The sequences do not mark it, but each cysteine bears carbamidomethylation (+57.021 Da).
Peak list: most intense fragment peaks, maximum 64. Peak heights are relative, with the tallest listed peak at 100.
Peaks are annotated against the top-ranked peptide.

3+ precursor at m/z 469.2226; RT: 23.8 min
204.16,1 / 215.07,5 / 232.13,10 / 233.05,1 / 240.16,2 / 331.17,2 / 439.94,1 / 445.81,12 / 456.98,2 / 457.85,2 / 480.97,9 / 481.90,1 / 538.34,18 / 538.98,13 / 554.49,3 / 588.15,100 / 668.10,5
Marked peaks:
* 480.97 = y8++
* 538.34 = y9++ +D
* 588.15 = y10++ +V
* 668.10 = y11++ +C
* 232.13 = b2+ +AC
* 331.17 = b3+ +V
Putative peptide: ACVDAGWVEKDR (prob. 90%)
Chemical formula: C59H92N18O20S
Error: +0.3 ppm
Matched intensity: 76%
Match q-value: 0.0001
From protein: Electron transfer flavoprotein subunit alpha (B2M23_01170, A0A0U3GD27)
Residues: 249-260
Neutral mass: 1404.646 Da
Order taken from the database: A5-R12

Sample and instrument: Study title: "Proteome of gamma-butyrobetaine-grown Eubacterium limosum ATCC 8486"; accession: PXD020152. This one is from Eubacterium limosum. Conditions of this sample: strain: ATCC 8486; genome: CP019962.1; material: cells; treatment: gamma-butyrobetaine as growth substrate; dose: 50 mM; medium: defined anaerobic low salt medium. Proteins were cut into peptides with trypsin. The measurements were made on Orbitrap Fusion. MS2 resolution: low (0.5 m/z tolerance).